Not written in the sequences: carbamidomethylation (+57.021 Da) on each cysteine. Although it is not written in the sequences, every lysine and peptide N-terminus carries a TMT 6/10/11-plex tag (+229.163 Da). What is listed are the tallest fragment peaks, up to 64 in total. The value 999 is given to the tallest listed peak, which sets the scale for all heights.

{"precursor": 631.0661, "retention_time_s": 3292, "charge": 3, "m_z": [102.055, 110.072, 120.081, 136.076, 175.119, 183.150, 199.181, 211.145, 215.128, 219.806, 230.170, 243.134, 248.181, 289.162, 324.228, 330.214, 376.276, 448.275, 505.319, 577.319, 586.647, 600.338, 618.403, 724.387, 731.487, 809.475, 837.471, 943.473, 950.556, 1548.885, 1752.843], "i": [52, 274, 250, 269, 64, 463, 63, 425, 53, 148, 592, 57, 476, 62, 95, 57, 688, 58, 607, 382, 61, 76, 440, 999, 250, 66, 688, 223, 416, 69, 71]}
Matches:
  FAEFLLPLLIEK (very high)
Formula: C88[13C]8H153N15[15N]2O21 | Mass error: +6.8 ppm | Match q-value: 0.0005 | From protein: MMS19 nucleotide excision repair protein homolog (MMS19, Q96T76) | Position in protein: 255-266 | Neutral mass: 1890.176 Da
Fragment annotation: 102.055 -> Imm-E; 120.081 -> Imm-F; 183.150 -> internal-LP-CO; 211.145 -> internal-LP; 230.170 -> whole tag; 243.134 -> internal-IE; 324.228 -> internal-LLP; 376.276 -> y_1; 448.275 -> b_2; 505.319 -> y_2; 577.319 -> b_3; 618.403 -> y_3; 724.387 -> b_4; 731.487 -> y_4; 809.475 -> a_5; 837.471 -> b_5; 950.556 -> b_6

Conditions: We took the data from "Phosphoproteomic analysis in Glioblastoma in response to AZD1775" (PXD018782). The analysed material came from Homo sapiens. Proteins were cut into peptides with trypsin. Acquired with HCD fragmentation.